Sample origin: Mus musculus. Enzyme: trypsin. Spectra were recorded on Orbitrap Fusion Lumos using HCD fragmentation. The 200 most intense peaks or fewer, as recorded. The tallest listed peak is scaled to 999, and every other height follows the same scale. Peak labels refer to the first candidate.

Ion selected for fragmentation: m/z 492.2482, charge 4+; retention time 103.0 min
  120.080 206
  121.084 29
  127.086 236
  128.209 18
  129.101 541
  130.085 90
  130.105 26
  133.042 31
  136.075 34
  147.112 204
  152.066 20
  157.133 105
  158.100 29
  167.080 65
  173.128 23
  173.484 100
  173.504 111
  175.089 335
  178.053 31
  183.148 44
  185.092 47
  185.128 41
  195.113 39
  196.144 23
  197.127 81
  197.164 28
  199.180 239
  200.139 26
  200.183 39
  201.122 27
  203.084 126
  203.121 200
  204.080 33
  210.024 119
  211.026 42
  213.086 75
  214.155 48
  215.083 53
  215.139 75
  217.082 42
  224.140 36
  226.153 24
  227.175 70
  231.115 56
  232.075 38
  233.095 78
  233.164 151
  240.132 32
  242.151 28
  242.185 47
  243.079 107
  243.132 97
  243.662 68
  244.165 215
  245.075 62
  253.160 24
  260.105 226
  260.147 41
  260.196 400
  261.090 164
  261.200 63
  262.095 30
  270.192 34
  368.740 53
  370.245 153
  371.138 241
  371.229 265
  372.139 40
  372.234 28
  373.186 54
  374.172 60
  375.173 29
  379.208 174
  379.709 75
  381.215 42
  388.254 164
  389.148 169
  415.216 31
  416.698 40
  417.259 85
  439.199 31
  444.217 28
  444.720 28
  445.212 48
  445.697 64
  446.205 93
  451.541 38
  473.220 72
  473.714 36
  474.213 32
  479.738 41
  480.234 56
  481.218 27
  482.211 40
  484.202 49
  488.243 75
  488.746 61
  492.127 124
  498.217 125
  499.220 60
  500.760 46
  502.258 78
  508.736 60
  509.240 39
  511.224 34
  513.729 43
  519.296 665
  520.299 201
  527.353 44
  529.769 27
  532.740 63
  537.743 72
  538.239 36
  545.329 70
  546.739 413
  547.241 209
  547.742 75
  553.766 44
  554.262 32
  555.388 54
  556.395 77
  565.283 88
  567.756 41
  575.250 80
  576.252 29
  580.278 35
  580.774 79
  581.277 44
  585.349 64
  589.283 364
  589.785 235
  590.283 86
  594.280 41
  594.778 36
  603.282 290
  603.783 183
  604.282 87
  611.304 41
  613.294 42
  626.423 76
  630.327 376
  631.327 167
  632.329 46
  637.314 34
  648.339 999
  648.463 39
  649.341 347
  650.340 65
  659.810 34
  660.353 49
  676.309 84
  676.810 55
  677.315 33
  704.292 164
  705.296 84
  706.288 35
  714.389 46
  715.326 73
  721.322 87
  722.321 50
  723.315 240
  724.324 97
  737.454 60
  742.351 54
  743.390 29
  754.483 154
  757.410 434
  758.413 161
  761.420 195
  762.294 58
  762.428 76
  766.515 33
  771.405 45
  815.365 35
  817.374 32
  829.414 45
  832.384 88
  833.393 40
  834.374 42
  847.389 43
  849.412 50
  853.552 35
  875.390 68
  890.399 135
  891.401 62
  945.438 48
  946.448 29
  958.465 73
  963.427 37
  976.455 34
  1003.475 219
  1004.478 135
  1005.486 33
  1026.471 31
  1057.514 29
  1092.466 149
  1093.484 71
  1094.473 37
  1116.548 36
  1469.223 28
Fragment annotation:
- y_1, 147.112
- y_2, 260.196
- y_3, 388.254
- y_4, 519.296
- y_4^2, 260.147
- y_5, 648.339
- y_6, 761.420
- y_6^2, 381.215
- b_2, 203.084
- b_4, 446.205
- b_5, 575.250
- b_6, 704.292
- b_7, 832.384
- b_7^2, 416.698
- b_8, 963.427
- b_8^2, 482.211
- b_9, 1092.466
- b_9^2, 546.739
- b_10^2, 603.282
- y_1-18, 129.101
- y_1-17, 130.085
- y_2-18, 242.185
- y_3-18, 370.245
- y_3-17, 371.229
- y_5-18, 630.327
- b_7-17, 815.365
- b_10-18^2, 594.280
- b_12-18^2, 715.326
- a_2, 175.089
- internal EMQ-18, 371.138
- internal MQL, 373.186
- internal MEI, 374.172
- internal EMQ, 389.148
- y_1-18 M+1, 130.105
- y_2 M+1, 261.200
- internal EMQ-18 M+1, 372.139
- y_3-17 M+1, 372.234
- internal MEI M+1, 375.173
- y_4 M+1, 520.299
- b_9^2 M+1, 547.241
- b_9^2 M+2, 547.742
- b_5 M+1, 576.252
- b_10-18^2 M+1, 594.778
- b_10^2 M+1, 603.783
- b_10^2 M+2, 604.282
- y_5-18 M+1, 631.327
- y_5-18 M+2, 632.329
- y_5 M+1, 649.341
- y_5 M+2, 650.340
- b_6 M+1, 705.296
- y_6 M+1, 762.428
- b_7 M+1, 833.393
Top hit: AMKDEEKMEILEMQLK (confident)
Formula: C83H144N20O28S3
Error: +0.8 ppm
Explained intensity: 45%
Backbone bonds with an ion: 13 of 15
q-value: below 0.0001
Protein: Tropomyosin alpha-4 chain (Tpm4, Q6IRU2)
Residues: 98-113
Measured neutral mass: 1964.964 Da